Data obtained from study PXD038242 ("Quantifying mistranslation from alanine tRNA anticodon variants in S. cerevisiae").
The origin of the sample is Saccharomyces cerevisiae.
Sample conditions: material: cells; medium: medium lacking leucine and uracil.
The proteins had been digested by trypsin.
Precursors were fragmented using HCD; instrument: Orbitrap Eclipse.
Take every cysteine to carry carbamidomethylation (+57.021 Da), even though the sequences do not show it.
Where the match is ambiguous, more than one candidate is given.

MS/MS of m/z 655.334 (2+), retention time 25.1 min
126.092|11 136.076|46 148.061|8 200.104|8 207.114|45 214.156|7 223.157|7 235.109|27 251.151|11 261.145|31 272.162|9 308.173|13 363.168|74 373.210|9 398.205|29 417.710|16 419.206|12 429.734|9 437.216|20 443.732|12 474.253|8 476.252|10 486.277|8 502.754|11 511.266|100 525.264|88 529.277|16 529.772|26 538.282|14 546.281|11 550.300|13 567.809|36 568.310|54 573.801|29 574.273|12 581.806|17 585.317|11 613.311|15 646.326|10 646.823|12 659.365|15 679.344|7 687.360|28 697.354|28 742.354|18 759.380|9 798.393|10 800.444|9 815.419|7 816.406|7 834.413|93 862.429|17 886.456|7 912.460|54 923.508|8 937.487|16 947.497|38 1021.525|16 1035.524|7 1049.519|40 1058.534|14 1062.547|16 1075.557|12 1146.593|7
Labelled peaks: 148.061 [y1 +E]; 261.145 [y2 +I]; 398.205 [y3 +H]; 568.310 [y4 +K(+42.01)]; 697.354 [y5 +E]; 834.413 [y6 +H]; 417.710 [y6++]; 947.497 [y7 +I]; 474.253 [y7++]; 1075.557 [y8 +Q]; 538.282 [y8++]; 1146.593 [y9 +A]; 573.801 [y9++]; 235.109 [b2 +YA]; 363.168 [b3 +Q]; 476.252 [b4 +I]; 613.311 [b5 +H]; 742.354 [b6 +E]; 912.460 [b7 +K(+42.01)]; 1049.519 [b8 +H]; 525.264 [b8++]; 581.806 [b9++ +I]; 550.300 [y4-H2O]; 679.344 [y5-H2O]; 816.406 [y6-H2O]; 1058.534 [y8-NH3]; 529.277 [y8-H2O++]; 529.772 [y8-NH3++]; 207.114 [a2]; 585.317 [a5]; 1021.525 [a8]; 646.326 [parent-H2O++]; 646.823 [parent-NH3++]; 200.104 [internal AQ]; 223.157 [internal IH-CO]; 251.151 [internal IH]; 308.173 [internal K(+42.01)H]; 419.206 [internal HEK(+42.01)-H2O]; 437.216 [internal HEK(+42.01)]; 574.273 [internal HEK(+42.01)H]; 126.092 [imm(K(ac)-NH3)]; 136.076 [imm(Y)]
Candidate: YAQIHEK(+42.01)HIE
Match confidence: 99%
Mods: acetylation on K7
Molecular formula: C59H88N16O18
Cleavages seen: 9 of 9
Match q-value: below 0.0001
Protein's organism: Saccharomyces cerevisiae